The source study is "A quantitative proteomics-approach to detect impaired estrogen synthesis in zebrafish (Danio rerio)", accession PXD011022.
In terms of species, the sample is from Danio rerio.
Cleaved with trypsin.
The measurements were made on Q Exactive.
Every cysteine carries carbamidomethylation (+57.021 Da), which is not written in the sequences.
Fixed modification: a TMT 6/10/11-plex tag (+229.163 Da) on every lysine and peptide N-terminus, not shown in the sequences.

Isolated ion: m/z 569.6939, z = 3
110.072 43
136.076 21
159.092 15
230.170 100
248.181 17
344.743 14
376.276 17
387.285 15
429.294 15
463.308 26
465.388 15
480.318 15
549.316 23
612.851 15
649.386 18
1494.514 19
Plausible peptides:
* KTIASVWSK - high
Theoretical neutral mass: 1706.0699 Da; Matched intensity: 53%; Backbone bonds with an ion: 5 of 8; Protein match: Hemoglobin, beta adult 2 (hbba2, Q6ZM12); Position in protein: 10-18; Species: Danio rerio
Annotation:
imm. W	159.092
intact tag	230.170
b2²⁺	344.743
y1	376.276
y2	463.308
b5²⁺	480.318
y3	649.386